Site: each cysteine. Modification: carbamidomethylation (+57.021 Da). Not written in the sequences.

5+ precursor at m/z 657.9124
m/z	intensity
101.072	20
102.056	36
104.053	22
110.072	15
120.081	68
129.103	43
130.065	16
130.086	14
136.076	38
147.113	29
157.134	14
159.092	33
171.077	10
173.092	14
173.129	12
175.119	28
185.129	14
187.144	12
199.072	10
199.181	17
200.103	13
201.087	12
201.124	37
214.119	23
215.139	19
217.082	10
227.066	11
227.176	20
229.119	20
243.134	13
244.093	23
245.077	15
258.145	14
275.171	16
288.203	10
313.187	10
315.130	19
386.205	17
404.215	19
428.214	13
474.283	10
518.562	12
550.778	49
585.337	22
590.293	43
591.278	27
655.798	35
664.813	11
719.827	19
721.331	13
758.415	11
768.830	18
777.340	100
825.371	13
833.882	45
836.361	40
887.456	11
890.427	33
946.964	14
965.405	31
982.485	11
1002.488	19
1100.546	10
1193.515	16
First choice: KKADLHDEEDEQDILLAQDLEDMWEQK at M+1, probability 90%
Intensity explained: 72%
Cleavages seen: 17 of 26
Protein match: Large ribosomal subunit protein mL46 (MRPL46, Q9H2W6)
Protein's organism: Homo sapiens
Order taken from the database: A3-D10, D19-L20
Matched peaks:
101.072	20	Q immonium
102.056	36	E immonium
104.053	22	M immonium
110.072	15	H immonium
120.081	68	unassigned
129.103	43	b2^2+
130.065	16	unassigned
130.086	14	y1-NH3
136.076	38	unassigned
147.113	29	y1
157.134	14	internal LA-CO
159.092	33	W immonium
171.077	10	unassigned
173.092	14	unassigned
173.129	12	unassigned
175.119	28	unassigned
185.129	14	internal LA
187.144	12	unassigned
199.072	10	unassigned
199.181	17	internal IL-CO
200.103	13	internal AQ
201.087	12	unassigned
201.124	37	internal DL-CO
214.119	23	unassigned
215.139	19	internal LE-CO
217.082	10	internal DE-CO
227.066	11	internal DE-H2O
227.176	20	internal IL
229.119	20	internal DL
243.134	13	internal LE
244.093	23	internal QD
245.077	15	internal DE
258.145	14	y2-NH3
275.171	16	y2
288.203	10	unassigned
313.187	10	internal LAQ
315.130	19	internal AQD
386.205	17	y3-H2O
404.215	19	y3
428.214	13	internal LAQD
474.283	10	unassigned
518.562	12	b13^3+
550.778	49	unassigned
585.337	22	unassigned
590.293	43	y4
591.278	27	b10^2+
655.798	35	b11^2+
664.813	11	unassigned
719.827	19	b12^2+
721.331	13	y5
758.415	11	unassigned
768.830	18	b13-NH3^2+
777.340	100	b13^2+
825.371	13	b14-NH3^2+
833.882	45	b14^2+
836.361	40	y6
887.456	11	unassigned
890.427	33	b15^2+
946.964	14	b16^2+
965.405	31	y7
982.485	11	b17^2+
1002.488	19	unassigned
1100.546	10	unassigned
1193.515	16	y9

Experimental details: The biological material was derived from Homo sapiens. Experimental condition: material: kidney tissue; method: LC-MS/MS, Q Exactive HF. enzyme=trypsin. The experiment used HCD for fragmentation.